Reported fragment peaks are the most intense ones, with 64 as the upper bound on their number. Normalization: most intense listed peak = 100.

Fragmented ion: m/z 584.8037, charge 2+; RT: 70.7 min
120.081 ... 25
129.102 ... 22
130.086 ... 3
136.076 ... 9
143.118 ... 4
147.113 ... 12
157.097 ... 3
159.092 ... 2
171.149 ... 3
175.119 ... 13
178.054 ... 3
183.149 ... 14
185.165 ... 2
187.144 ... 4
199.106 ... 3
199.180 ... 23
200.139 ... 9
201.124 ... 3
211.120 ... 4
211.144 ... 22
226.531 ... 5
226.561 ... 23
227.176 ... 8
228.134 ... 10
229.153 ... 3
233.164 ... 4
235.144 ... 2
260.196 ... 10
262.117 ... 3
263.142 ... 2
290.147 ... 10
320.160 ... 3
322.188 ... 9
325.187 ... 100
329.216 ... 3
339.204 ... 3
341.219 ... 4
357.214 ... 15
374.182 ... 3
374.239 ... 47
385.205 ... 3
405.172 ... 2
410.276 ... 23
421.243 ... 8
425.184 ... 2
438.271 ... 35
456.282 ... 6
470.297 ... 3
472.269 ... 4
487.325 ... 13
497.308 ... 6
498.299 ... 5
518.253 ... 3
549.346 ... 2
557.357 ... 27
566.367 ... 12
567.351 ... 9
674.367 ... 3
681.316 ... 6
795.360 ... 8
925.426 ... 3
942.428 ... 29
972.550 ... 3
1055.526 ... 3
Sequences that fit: {"IIFNYIDDR": "firm"}
Mods: none
Chemical formula: C54H81N13O16
Bonds covered: 8 of 8
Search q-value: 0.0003
Protein: Chemotaxis protein (CBS1_00680, A0ABX5QQ50)
Organism: Fervidobacterium changbaicum
Neutral mass: 1167.593 Da
What each peak is:
120.081,immonium F
136.076,immonium Y
175.119,y1
199.180,a2
227.176,b2
290.147,y2
374.239,b3
405.172,y3
425.184,internal FNY
518.253,y4
681.316,y5
795.360,y6
942.428,y7
1055.526,y8

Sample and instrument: Sample species: Fervidobacterium changbaicum. The sample: strain: CBS-1; genome: CP026721. Peptides were generated by digestion with trypsin. The peptides were measured on Orbitrap Exploris 480.